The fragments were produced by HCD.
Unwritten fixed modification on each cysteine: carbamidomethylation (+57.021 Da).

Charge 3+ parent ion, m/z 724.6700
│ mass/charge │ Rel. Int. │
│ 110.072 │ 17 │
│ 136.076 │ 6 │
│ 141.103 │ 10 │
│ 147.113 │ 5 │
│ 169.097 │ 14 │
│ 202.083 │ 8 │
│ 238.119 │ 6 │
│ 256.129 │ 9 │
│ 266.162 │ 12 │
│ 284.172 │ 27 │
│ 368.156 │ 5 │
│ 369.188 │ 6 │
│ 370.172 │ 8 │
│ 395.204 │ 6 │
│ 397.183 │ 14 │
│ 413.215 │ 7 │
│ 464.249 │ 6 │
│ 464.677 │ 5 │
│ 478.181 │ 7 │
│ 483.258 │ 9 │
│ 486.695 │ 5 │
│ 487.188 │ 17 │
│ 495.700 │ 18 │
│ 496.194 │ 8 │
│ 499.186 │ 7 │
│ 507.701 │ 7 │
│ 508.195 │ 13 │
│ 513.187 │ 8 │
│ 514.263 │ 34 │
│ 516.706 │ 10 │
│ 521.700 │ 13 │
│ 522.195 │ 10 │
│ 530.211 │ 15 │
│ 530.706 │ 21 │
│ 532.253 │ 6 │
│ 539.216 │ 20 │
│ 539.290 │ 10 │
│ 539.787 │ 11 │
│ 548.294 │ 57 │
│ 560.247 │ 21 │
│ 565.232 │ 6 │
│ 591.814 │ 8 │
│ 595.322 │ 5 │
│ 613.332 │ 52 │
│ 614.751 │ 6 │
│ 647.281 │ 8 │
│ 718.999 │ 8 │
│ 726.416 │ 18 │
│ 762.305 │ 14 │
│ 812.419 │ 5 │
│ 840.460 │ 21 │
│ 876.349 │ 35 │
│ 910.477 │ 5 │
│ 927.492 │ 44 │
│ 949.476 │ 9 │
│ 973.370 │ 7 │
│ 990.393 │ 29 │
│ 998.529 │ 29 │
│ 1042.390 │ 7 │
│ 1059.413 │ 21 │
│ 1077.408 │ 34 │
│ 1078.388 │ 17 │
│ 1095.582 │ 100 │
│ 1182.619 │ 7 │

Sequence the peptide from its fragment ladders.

The precursor at m/z 724.6700 with charge 3+ has a neutral mass of 2170.988 Da.

y series, reading in from the C-terminus, initial value water plus a proton (19.018):
y1 147.113: +128.095 = K
y2 284.172: +137.059 = H
y3 413.215: +129.043 = E
y4 514.263: +101.048 = T
y5 613.332: +99.069 = V
y6 726.416: +113.084 = L/I
y7 840.460: +114.044 = N
y8 927.492: +87.032 = S
y9 998.529: +71.037 = A
y10 1095.582: +97.053 = P
y11 1182.619: +87.037 = S
MH+ exceeds the last y ion by 989.38, corresponding to residues not identified by this step

b ions: N-terminus first, starting mass one proton (1.007):
b ion 397.183: +396.176 = residues not identified by this step
b ion 560.247: +163.064 = Y
b ion 647.281: +87.034 = S
b ion 762.305: +115.024 = D
b ion 876.349: +114.044 = N
b ion 990.393: +114.044 = N

Result: [gap 396.176]YSDNNSPASNLVTEHK, incomplete where a mass is shown. Leu and Ile weigh the same, so both are written L.

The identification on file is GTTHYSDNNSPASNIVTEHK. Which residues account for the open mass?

396.176 = GTTH (calculated 396.176)
Whole peptide: calculated 2170.988 Da, measured 2170.988.

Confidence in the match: 0.99
Interpreted peaks: 1095.582 is y_10, 548.294 is y_10 2+, 613.332 is y_5, 927.492 is y_8, 876.349 is b_8, 514.263 is y_4, 998.529 is y_9, 990.393 is b_9, 284.172 is y_2, 840.460 is y_7, 530.706 is b_10-NH3 2+, 560.247 is b_5, 1059.413 is b_10-H2O, 539.216 is b_10 2+, 726.416 is y_6, 495.700 is b_9 2+, 487.188 is b_9-NH3 2+, 110.072 is H immonium, 530.211 is b_10-H2O 2+, 169.097 is int PA, 397.183 is b_4, 762.305 is b_7, 266.162 is y_2-H2O, 539.787 is y_10-H2O 2+ 13C, 539.290 is y_10-H2O 2+, 141.103 is int PA-CO, 483.258 is int PASNI, 256.129 is int SPA, 647.281 is b_6, 718.999 is parent-NH3 3+, 591.814 is y_11 2+, 202.083 is int NS, 370.172 is int NSPA, 973.370 is b_9-NH3, 413.215 is y_3, 1182.619 is y_11, 532.253 is a_5, 614.751 is b_12-NH3 2+, 238.119 is int SPA-H2O, 464.249 is y_8 2+, 395.204 is y_3-H2O, 369.188 is a_4, 136.076 is Y immonium, 486.695 is b_9-H2O 2+, 368.156 is int TEH, 595.322 is y_5-H2O, 147.113 is y_1